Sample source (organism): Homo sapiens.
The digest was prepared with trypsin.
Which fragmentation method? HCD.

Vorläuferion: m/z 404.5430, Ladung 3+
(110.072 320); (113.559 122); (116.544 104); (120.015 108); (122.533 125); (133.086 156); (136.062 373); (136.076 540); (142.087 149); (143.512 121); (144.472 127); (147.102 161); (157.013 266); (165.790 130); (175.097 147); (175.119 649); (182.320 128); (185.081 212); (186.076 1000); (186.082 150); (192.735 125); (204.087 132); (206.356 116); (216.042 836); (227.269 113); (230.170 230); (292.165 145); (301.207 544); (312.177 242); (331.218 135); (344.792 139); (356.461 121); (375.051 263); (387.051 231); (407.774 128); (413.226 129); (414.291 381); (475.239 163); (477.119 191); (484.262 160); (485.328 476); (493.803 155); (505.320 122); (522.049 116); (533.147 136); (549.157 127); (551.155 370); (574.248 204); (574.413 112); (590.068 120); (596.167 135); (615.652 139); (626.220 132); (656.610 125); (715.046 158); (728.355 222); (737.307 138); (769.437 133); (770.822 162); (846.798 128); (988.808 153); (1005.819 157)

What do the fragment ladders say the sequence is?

The neutral mass of the precursor (m/z 404.5430, 3+) is 1210.607 Da.

Start at 19.018 (water plus a proton) and follow the y series from the C-terminus:
y1 175.119: +156.101 = R
y2 312.177: +137.058 = H
y3 413.226: +101.049 = T
y4 484.262: +71.036 = A
Final y -> MH+: 727.35 = a stretch of undetermined residues

Here is the b series, read from the N-terminus and starting from a proton (1.007):
b1 301.207: +300.200 = A with the terminal +229.16
b2 414.291: +113.084 = L/I
b3 485.328: +71.037 = A
b4 728.355: +243.027 = Y(+79.97)

Peptide: (tmt)-AIAY(ph)ATHR | calculated mass: 1210.606 Da. Caveat: nothing in these steps tells L from I.

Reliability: 99%
Matched peaks: 110.07 -> imm(H) | 136.08 -> imm(Y) | 175.12 -> y1+ | 216.04 -> imm(Y(ph)) | 230.17 -> cleaved tag | 301.21 -> b1+ | 312.18 -> y2+ | 413.23 -> y3+ | 414.29 -> b2+ | 484.26 -> y4+ | 485.33 -> b3+ | 728.36 -> b4+